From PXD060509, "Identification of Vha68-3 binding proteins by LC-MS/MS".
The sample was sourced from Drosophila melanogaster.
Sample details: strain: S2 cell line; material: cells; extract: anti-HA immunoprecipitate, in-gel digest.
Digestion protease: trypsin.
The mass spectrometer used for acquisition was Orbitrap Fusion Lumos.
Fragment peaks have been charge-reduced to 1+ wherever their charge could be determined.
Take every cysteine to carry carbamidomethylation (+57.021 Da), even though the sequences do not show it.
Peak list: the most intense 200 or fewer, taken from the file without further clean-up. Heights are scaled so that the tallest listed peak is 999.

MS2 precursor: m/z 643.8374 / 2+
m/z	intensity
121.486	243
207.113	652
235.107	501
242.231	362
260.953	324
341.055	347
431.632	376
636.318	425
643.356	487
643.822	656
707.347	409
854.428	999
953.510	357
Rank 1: SFVVFAATSTEK 90%
Modified residues: none
Elemental formula: C59H91N13O19
Bonds covered: 5 of 11
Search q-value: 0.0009
Source protein: Pleckstrin homology domain-containing family F member 1 homolog (rush, O76902)
Residues: 108-119
Species: Drosophila melanogaster
Residues the ladder does not order: S1-F2, A7-K12
Explained peaks:
854.428,y8
207.113,a2
235.107,b2
636.318,y6
707.347,y7
953.510,y9